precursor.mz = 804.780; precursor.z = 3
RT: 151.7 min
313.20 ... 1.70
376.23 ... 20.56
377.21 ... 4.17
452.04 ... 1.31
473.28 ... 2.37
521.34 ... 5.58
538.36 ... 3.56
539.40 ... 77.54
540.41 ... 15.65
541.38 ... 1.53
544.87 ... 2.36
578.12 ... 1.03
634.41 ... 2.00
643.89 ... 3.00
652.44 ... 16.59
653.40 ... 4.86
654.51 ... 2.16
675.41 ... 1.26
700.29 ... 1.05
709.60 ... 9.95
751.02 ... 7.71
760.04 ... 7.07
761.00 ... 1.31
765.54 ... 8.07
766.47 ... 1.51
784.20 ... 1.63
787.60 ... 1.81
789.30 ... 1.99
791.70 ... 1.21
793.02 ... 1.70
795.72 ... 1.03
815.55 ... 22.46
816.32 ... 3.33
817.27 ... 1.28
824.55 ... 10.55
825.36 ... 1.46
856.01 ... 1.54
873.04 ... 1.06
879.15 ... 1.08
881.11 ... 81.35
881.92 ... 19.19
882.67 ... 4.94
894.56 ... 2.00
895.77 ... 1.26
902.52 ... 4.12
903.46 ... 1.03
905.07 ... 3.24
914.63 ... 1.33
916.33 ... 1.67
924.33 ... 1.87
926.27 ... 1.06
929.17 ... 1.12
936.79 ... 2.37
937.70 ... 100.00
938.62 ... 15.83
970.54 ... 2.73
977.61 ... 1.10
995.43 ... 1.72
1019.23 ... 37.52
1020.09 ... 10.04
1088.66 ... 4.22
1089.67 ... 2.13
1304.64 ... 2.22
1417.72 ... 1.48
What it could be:
1) (+229.16)-SMNINLWSEITELLYK(+229.16) (prob. 0.99)
Mods: a TMT 6/10/11-plex tag on the N-terminus and a TMT 6/10/11-plex tag on K16; Formula: C105[13C]8H180N22[15N]2O31S; Monoisotopic mass: 2411.3176 Da; Matched intensity: 80%; Bonds covered: 9 of 15; Protein: Leucine-rich PPR motif-containing protein, mitochondrial (LRPPRC, P42704); Location: 551-566; Neutral mass: 2411.318 Da
Annotated peaks:
313.20 ... 1.70 unassigned
376.23 ... 20.56 y1
377.21 ... 4.17 y1 M+1
452.04 ... 1.31 unassigned
473.28 ... 2.37 unassigned
521.34 ... 5.58 y2-18
538.36 ... 3.56 unassigned
539.40 ... 77.54 y2
540.41 ... 15.65 y2 M+1
541.38 ... 1.53 unassigned
544.87 ... 2.36 b7^2+
578.12 ... 1.03 unassigned
634.41 ... 2.00 unassigned
643.89 ... 3.00 b9-18^2+
652.44 ... 16.59 y3
653.40 ... 4.86 y3 M+1
654.51 ... 2.16 unassigned
675.41 ... 1.26 unassigned
700.29 ... 1.05 unassigned
709.60 ... 9.95 b10^2+
751.02 ... 7.71 b11-18^2+
760.04 ... 7.07 b11^2+
761.00 ... 1.31 unassigned
765.54 ... 8.07 y4
766.47 ... 1.51 y4 M+1
784.20 ... 1.63 unassigned
787.60 ... 1.81 unassigned
789.30 ... 1.99 unassigned
791.70 ... 1.21 unassigned
793.02 ... 1.70 unassigned
795.72 ... 1.03 unassigned
815.55 ... 22.46 b12-18^2+
816.32 ... 3.33 unassigned
817.27 ... 1.28 unassigned
824.55 ... 10.55 b12^2+
825.36 ... 1.46 unassigned
856.01 ... 1.54 unassigned
873.04 ... 1.06 unassigned
879.15 ... 1.08 unassigned
881.11 ... 81.35 b13^2+
881.92 ... 19.19 unassigned
882.67 ... 4.94 unassigned
894.56 ... 2.00 unassigned
895.77 ... 1.26 unassigned
902.52 ... 4.12 b6
903.46 ... 1.03 b6 M+1
905.07 ... 3.24 unassigned
914.63 ... 1.33 unassigned
916.33 ... 1.67 unassigned
924.33 ... 1.87 unassigned
926.27 ... 1.06 unassigned
929.17 ... 1.12 unassigned
936.79 ... 2.37 unassigned
937.70 ... 100.00 b14^2+
938.62 ... 15.83 unassigned
970.54 ... 2.73 unassigned
977.61 ... 1.10 unassigned
995.43 ... 1.72 unassigned
1019.23 ... 37.52 b15^2+
1020.09 ... 10.04 unassigned
1088.66 ... 4.22 b7
1089.67 ... 2.13 b7 M+1
1304.64 ... 2.22 b9
1417.72 ... 1.48 b10

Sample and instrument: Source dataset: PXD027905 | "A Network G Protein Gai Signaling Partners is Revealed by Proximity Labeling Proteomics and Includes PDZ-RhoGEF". The biological material was derived from Homo sapiens. Peptides were produced with trypsin as the protease. The fragmentation method was CID, and the measurements were made on Orbitrap Fusion. Fragment masses are of low resolution, good to about 0.5 m/z.